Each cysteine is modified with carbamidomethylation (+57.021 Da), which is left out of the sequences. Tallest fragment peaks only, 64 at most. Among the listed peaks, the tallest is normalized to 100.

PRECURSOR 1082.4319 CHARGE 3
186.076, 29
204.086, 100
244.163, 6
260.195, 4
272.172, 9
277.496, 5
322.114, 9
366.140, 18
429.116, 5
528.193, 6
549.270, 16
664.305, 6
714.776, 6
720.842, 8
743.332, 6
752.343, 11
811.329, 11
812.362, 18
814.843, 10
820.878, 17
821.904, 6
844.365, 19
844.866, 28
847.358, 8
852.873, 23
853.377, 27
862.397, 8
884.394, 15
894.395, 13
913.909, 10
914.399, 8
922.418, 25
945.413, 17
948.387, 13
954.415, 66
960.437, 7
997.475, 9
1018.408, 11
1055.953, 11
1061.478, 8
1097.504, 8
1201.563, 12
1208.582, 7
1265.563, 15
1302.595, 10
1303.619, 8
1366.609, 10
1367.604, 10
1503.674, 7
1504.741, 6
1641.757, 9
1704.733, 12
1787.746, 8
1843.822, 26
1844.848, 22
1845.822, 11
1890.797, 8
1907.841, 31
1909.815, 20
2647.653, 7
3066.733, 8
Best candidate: SN[+1540.5285]HTGFLHM[+15.9949]DCEIK, fairly confident
Modifications: an N-glycan of composition HexNAc2Hex7 on N2 and oxidation on M9
Elemental formula: C129H205N23O69S2
Precursor mass error: +1.8 ppm
Explained intensity: 55%
Bond coverage: 9 of 13
From protein: Inactive rhomboid protein 2 (RHBDF2, Q6PJF5)
Position in protein: 583-596
Organism: Homo sapiens
Observed mass: 3244.274 Da
Order not shown by the fragments: S1-N2, G5-F6, C11-E12, I13-K14
What each peak is: 260.195 -> y2 +IK, 549.270 -> y4 +CE, 664.305 -> y5 +D, 811.329 -> y6 +M[+15.9949], 948.387 -> y7 +H, 1061.478 -> y8 +L, 1265.563 -> y10 +GF, 1366.609 -> y11 +T, 1503.674 -> y12 +H, 752.343 -> y12++, 884.394 -> y7-CH4SO, 997.475 -> y8-CH4SO, 1201.563 -> y10-CH4SO, 743.332 -> y12-H2O++, 322.114 -> b3-NH3, 714.776 -> b12-NH3++, 186.076 -> HexNAc-H2O, 204.086 -> HexNAc, 366.140 -> HexHexNAc, 528.193 -> Hex2HexNAc, 852.873 -> Y0++, 954.415 -> Y1++, 1055.953 -> Y2++, 1704.733 -> Y0, 1907.841 -> Y1, 853.377 -> Y0++ 13C, 1367.604 -> y11 13C

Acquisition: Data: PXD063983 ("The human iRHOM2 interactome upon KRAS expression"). The sample comes from Homo sapiens. Experimental condition: material: cells (anti-HA immunoprecipitate); genotype: HA-iRhom2 wild type; treatment: KRAS G12V expression; medium: DMEM high glucose with 10% FBS; extract: anti-HA pull-down, on-bead tryptic digest. Proteins were cut into peptides with trypsin. Peptides were fragmented with HCD and the spectra were recorded on Q Exactive.